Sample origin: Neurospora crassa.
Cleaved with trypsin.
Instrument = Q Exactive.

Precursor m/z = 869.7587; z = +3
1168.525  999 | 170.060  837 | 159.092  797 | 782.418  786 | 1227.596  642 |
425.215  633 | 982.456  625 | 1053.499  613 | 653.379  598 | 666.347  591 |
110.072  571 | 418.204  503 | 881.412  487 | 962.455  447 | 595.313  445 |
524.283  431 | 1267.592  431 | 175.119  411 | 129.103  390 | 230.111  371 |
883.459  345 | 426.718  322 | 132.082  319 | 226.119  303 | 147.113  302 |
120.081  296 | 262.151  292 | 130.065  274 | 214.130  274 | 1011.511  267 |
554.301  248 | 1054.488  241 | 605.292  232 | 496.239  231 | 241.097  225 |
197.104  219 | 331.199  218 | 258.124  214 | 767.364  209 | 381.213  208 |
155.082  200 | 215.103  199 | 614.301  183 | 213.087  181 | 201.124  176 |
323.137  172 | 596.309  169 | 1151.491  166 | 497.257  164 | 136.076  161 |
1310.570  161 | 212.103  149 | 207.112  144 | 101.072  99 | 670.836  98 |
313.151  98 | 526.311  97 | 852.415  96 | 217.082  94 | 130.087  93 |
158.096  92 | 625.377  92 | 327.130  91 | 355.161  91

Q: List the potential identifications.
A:
1. GRPGSVVETQTDIVDATNNEVYSR (0.99)

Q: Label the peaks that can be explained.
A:
- 101.072: Imm-Q
- 136.076: Imm-Y
- 155.082: internal PG
- 175.119: y1
- 197.104: b2-NH3
- 214.130: b2
- 215.103: internal VD
- 217.082: internal TD
- 262.151: y2
- 425.215: y3
- 497.257: b10-H2O^2
- 524.283: y4
- 526.311: a6
- 554.301: b6
- 605.292: b12-H2O^2
- 614.301: b12^2
- 625.377: a7
- 653.379: b7
- 767.364: y6
- 782.418: b8
- 881.412: y7
- 883.459: b9
- 982.456: y8
- 1011.511: b10
- 1053.499: y9
- 1151.491: y10-NH3
- 1168.525: y10
- 1227.596: b12
- 1267.592: y11

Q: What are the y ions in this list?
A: y1, y2, y3, y4, y6, y7, y8, y9, y10 and y11.

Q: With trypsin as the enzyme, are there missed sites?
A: Missed cleavages: none.

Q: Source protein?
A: Peroxisomal dehydratase (NCU09138, Q7S2L1), residues 123 to 146.

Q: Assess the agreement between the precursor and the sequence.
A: The calculated m/z comes out at 869.7597, for an error of -1.1 ppm.